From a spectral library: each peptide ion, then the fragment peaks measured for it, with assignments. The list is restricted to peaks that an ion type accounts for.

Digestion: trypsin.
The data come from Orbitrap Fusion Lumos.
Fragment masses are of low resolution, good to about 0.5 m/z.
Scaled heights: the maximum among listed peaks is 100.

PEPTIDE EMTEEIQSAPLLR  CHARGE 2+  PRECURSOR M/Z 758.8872
- 233.2(9) [a2]
- 344.1(12) [b3-H2O]
- 473.2(16) [b4-H2O]
- 481.4(7) [y4-NH3]
- 498.4(44) [y4]
- 569.5(26) [y5]
- 602.3(19) [b5-H2O]
- 620.3(14) [b5]
- 656.5(65) [y6]
- 685.4(7) [y12-H2O²⁺]
- 715.4(11) [b6-H2O]
- 733.4(9) [b6]
- 750.1(15) [precursor-H2O²⁺]
- 767.5(13) [y7-NH3]
- 784.5(100) [y7]
- 897.6(70) [y8]
- 1008.6(11) [y9-H2O]
- 1026.7(55) [y9]
- 1155.7(31) [y10]
- 1238.8(7) [y11-H2O]
- 1256.7(42) [y11]
ID confidence: 99%

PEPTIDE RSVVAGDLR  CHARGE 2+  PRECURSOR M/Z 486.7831
- 175.2(3) [y1]
- 288.2(55) [y2]
- 442.3(3) [b4]
- 613.5(5) [y6-NH3]
- 668.4(7) [b7-NH3]
- 685.4(100) [b7]
- 729.5(3) [y7]
- 816.5(5) [y8]
ID confidence: 99%

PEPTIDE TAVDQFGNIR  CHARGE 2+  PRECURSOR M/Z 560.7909
- 173.1(21) [b2]
- 175.1(7) [y1]
- 272.2(7) [b3]
- 288.3(10) [y2]
- 441.2(9) [y4-H2O]
- 459.3(26) [y4]
- 606.4(38) [y5]
- 717.4(11) [y6-NH3]
- 734.4(38) [y6]
- 815.5(7) [b8-H2O]
- 832.4(11) [y7-NH3]
- 849.5(100) [y7]
- 929.5(6) [b9-NH3]
- 948.5(60) [y8]
ID confidence: 99%

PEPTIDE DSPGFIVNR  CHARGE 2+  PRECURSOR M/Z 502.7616
- 203.1(3) [b2]
- 289.2(4) [y2]
- 339.2(3) [b4-H2O]
- 388.3(17) [y3]
- 401.9(100) [y7²⁺]
- 445.3(2) [y8²⁺]
- 484.3(2) [y4-NH3]
- 648.4(28) [y5]
- 705.5(65) [y6]
- 802.5(37) [y7]
ID confidence: 99%

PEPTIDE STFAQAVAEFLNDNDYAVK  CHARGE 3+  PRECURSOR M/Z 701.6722
- 318.2(9) [b3-H2O]
- 480.3(11) [y4]
- 517.3(10) [b5-H2O or y9-H2O²⁺]
- 535.2(8) [b5]
- 583.5(11) [b11²⁺]
- 595.3(12) [y5]
- 606.2(21) [b6]
- 709.4(16) [y6]
- 776.4(11) [b8]
- 824.5(25) [y7]
- 887.5(11) [b9-H2O]
- 905.5(20) [b9]
- 921.5(19) [y8-NH3]
- 938.5(100) [y8]
- 939.4(11) [y8 M+1]
- 1051.5(41) [y9]
- 1198.7(20) [y10]
- 1327.7(10) [y11]
- 1398.8(14) [y12]
ID confidence: 99%

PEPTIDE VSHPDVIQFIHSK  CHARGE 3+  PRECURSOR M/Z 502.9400
- 234.2(7) [y2]
- 306.2(7) [b3-H2O]
- 324.3(13) [b3]
- 371.4(38) [y3]
- 372.2(5) [y3 M+1]
- 380.4(4) [y6²⁺]
- 439.0(3) [b8²⁺]
- 466.3(3) [y4-H2O]
- 484.3(19) [y4]
- 485.2(5) [y4 M+1]
- 536.3(24) [b5]
- 592.6(21) [y10²⁺]
- 607.4(19) [a6]
- 613.4(9) [y5-H2O]
- 617.4(14) [b6-H2O]
- 631.4(58) [y5]
- 635.4(100) [b6]
- 661.1(8) [y11²⁺]
- 704.6(7) [y12²⁺]
- 730.4(4) [b7-H2O]
- 741.5(12) [y6-H2O]
- 742.4(52) [y6-NH3]
- 748.4(36) [b7]
- 759.5(47) [y6]
- 872.5(10) [y7]
- 876.5(13) [b8]
- 971.7(4) [y8]
- 1023.6(6) [b9]
- 1086.7(6) [y9]
- 1136.7(3) [b10]
- 1183.7(11) [y10]
ID confidence: 99%